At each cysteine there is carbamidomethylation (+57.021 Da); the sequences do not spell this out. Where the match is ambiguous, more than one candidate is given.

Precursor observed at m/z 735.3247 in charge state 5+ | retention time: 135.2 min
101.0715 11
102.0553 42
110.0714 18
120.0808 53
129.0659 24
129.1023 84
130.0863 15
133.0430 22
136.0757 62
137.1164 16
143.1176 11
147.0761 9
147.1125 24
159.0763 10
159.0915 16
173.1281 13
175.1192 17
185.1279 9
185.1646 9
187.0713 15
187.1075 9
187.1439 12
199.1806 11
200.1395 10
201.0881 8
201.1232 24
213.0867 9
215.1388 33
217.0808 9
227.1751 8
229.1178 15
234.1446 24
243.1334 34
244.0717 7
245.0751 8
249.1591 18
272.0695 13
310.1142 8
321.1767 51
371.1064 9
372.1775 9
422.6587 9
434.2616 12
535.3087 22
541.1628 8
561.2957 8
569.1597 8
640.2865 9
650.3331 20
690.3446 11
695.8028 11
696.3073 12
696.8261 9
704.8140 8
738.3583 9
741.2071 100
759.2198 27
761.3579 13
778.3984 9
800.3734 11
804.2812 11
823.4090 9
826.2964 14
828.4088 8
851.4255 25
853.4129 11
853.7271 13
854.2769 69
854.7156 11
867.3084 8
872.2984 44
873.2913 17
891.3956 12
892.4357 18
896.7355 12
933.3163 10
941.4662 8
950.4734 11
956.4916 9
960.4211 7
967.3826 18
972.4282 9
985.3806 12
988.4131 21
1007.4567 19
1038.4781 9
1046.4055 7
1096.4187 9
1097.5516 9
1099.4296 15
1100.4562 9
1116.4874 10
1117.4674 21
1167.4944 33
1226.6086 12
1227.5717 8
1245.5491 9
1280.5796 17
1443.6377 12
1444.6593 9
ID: ECCHGDLLECADDRADLAKYICENQDSISSK (prob. 90%)
PTMs: only the fixed ones
Error: +7.5 ppm
Backbone bonds with an ion: 14 of 30
Protein: Albumin (ALB, P02768)
Residues: 268-298
Neutral mass: 3671.587 Da
Labelled peaks: 101.0715 = Imm-Q; 102.0553 = a1; 110.0714 = Imm-H; 129.1023 = y1-H2O; 130.0863 = y1-NH3; 133.0430 = Imm-C(cam); 136.0757 = Imm-Y; 147.1125 = y1; 234.1446 = y2; 272.0695 = b2-H2O; 310.1142 = int HGD; 321.1767 = y3; 371.1064 = b6-H2O++; 434.2616 = y4; 569.1597 = b4-H2O; 738.3583 = y19+++; 741.2071 = b6-H2O; 759.2198 = b6; 800.3734 = y21+++; 853.7271 = y22+++; 872.2984 = b7; 896.7355 = y23+++; 967.3826 = b8-H2O; 985.3806 = b8; 1007.4567 = y9; 1096.4187 = b9-H2O; 1167.4944 = y10; 1280.5796 = y11; 1443.6377 = y12

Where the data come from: The biological source of the sample is Homo sapiens. The method of fragmentation was HCD.